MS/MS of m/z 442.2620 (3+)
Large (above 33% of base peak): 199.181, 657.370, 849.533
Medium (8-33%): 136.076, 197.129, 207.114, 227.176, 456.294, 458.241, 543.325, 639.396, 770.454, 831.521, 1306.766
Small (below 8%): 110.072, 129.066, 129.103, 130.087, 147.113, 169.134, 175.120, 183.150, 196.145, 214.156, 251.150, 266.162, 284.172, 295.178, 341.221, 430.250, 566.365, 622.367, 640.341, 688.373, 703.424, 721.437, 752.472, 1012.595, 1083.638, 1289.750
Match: QLAYPINKLHK
Confidence: 0.99
Formula: C62H101N17O15
Matched intensity: 38%
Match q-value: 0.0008
Source protein: Small ribosomal subunit protein bS6 (rpsF, P0A4D1)
Species: Escherichia coli
Precursor neutral mass: 1323.764 Da
Order not shown by the fragments: Q1-L2, N7-L9
Annotated peaks: 110.072 (H immonium), 129.103 (y1-18), 130.087 (y1-17), 136.076 (Y immonium), 147.113 (y1), 214.156 (a2), 266.162 (y2-18), 284.172 (y2), 295.178 (b3-18), 458.241 (b4-18), 566.365 (int(PINKL)), 622.367 (y5-17), 639.396 (y5), 703.424 (int(PINKLH)), 752.472 (y6), 849.533 (y7), 1012.595 (y8), 1083.638 (y9)

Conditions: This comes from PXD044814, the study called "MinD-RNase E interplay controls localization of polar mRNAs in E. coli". The material is from Escherichia coli. Recorded for this sample: strain: chi1488 (minicell-producing); material: minicells (cell poles); extract: anti-GFP pull-down of MS2-GFP-bound RNA, on-bead tryptic digest. Digested with trypsin. Instrument used: Q Exactive Plus. Fragments with a clear isotope pattern were recalculated as singly charged ions.